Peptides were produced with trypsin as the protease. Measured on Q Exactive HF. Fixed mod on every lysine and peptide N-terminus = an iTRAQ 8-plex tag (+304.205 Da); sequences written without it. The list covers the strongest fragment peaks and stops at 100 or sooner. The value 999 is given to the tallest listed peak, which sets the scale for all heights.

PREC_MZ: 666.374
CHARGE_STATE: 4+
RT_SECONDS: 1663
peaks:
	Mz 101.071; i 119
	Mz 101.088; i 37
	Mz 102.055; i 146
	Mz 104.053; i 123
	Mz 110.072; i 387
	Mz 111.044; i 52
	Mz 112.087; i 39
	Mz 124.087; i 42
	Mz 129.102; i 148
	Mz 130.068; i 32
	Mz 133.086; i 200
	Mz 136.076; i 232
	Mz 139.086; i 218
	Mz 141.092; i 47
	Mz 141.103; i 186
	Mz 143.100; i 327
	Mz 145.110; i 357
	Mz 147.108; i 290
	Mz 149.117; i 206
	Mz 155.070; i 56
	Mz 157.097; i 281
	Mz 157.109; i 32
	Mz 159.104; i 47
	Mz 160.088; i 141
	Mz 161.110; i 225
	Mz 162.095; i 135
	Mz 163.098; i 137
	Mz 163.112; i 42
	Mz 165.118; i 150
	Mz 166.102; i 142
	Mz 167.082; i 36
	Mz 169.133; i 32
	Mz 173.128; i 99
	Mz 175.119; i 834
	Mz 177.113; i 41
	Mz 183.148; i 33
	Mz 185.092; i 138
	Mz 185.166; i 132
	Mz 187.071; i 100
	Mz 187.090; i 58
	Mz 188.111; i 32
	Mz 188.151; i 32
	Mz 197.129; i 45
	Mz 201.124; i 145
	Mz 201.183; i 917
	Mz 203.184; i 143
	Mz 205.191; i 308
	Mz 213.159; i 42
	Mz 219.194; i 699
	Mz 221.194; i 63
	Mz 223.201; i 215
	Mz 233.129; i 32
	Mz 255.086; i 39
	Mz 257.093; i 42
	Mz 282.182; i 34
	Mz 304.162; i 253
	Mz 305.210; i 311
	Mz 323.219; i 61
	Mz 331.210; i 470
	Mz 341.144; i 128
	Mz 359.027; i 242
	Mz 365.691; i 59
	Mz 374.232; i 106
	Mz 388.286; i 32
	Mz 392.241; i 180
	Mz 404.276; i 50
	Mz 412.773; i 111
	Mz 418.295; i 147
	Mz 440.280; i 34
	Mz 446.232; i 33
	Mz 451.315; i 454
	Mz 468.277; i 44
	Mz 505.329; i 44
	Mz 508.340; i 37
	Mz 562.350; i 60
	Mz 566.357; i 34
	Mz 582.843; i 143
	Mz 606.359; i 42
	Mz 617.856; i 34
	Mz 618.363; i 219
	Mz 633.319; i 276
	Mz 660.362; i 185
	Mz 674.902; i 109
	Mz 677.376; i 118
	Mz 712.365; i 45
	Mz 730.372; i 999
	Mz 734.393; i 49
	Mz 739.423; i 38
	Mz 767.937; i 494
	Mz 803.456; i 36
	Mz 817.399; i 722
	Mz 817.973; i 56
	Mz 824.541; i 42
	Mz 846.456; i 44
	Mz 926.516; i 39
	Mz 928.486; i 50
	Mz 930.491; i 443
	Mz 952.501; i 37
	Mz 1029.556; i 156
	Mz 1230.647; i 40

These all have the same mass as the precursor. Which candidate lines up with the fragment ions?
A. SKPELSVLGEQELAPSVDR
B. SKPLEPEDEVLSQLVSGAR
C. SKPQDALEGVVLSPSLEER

Best fit: C

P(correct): 99%
Peaks accounted for:
101.071: immonium Q
102.055: immonium E
112.087: immonium R-NH3
157.109: y1-H2O+
175.119: y1+
304.162: y2+
305.210: intact tag
341.144: int(PQD)
365.691: y6++
392.241: b1+
412.773: b2++
582.843: b5++
618.363: b6++
633.319: y5+
674.902: b7++
712.365: y6-H2O+
730.372: y6+
739.423: b8++
767.937: b9++
817.399: y7+
824.541: b2+
930.491: y8+
1029.556: y9+